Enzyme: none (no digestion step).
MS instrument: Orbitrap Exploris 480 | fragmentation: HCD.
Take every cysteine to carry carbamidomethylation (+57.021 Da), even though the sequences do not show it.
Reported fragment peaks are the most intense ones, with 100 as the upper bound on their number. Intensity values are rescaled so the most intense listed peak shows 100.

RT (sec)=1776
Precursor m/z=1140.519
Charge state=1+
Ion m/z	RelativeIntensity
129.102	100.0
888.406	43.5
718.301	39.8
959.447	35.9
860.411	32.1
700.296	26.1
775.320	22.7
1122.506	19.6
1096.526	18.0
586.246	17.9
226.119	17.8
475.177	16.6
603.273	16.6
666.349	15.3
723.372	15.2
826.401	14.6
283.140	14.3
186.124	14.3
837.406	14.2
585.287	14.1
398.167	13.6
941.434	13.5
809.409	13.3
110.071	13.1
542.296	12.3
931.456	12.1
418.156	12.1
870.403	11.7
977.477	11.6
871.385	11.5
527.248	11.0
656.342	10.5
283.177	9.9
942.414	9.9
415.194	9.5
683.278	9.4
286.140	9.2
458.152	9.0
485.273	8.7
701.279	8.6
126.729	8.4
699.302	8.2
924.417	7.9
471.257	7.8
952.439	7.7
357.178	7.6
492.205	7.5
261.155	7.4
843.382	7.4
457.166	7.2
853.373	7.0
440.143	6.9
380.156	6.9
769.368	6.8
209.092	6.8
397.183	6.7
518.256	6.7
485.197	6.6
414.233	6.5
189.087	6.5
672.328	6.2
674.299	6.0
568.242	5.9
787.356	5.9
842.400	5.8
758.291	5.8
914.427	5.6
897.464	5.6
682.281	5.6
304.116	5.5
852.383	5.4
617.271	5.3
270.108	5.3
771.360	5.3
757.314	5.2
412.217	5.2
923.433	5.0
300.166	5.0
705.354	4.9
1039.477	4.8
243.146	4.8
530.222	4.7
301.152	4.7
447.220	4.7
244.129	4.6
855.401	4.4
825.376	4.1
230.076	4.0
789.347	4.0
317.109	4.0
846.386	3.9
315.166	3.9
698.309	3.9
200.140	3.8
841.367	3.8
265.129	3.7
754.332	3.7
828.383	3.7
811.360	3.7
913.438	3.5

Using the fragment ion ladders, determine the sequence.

A precursor at m/z 1140.519 with charge 1+ means a neutral mass of 1139.512 Da.

The y series is read from the C-terminus and starts from water plus a proton (19.018):
y(n) 666.349: +647.331 = unidentified residues
y(n) 723.372: +57.023 = G
y(n) 837.406: +114.034 = N
y(n) 952.439: +115.033 = D
y(n) 1039.477: +87.038 = S
MH+ minus the last y ion: 101.04 = T

For the b series, read from the N-terminus and start from a proton (1.007):
b2 189.087: +188.080 = a mass that would fit G + M, or S + T
b3 304.116: +115.029 = D
b4 418.156: +114.040 = N
b5 475.177: +57.021 = G
b6 603.273: +128.096 = K
b7 718.301: +115.028 = D
b8 775.320: +57.019 = G
b9 888.406: +113.086 = L/I
b10 959.447: +71.041 = A
From the last b ion to the whole peptide (MH+ - H2O): 163.06 = Y

It matches TSDNGKDGLAY, which is 1139.509 Da by calculation. These steps cannot tell L from I.

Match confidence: 0.99
Marked peaks: y6+ at 666.349, y7+ at 723.372, y8+ at 837.406, y9+ at 952.439, y10+ at 1039.477, b2+ at 189.087, b3+ at 304.116, b4+ at 418.156, b5+ at 475.177, b6+ at 603.273, b7+ at 718.301, b8+ at 775.320, b9+ at 888.406, b10+ at 959.447, y7-H2O+ at 705.354, b5-H2O+ at 457.166, b5-NH3+ at 458.152, b6-NH3+ at 586.246, b7-H2O+ at 700.296, b7-NH3+ at 701.279, b8-H2O+ at 757.314, b8-NH3+ at 758.291, b9-H2O+ at 870.403, b9-NH3+ at 871.385, b10-H2O+ at 941.434, b10-NH3+ at 942.414, a9+ at 860.411, precursor-H2O+ at 1122.506, DGL internal at 286.140, NGK internal at 300.166, GKD internal at 301.152, SDN internal at 317.109, DGLA internal at 357.178, KDGL internal at 414.233, DNGK internal at 415.194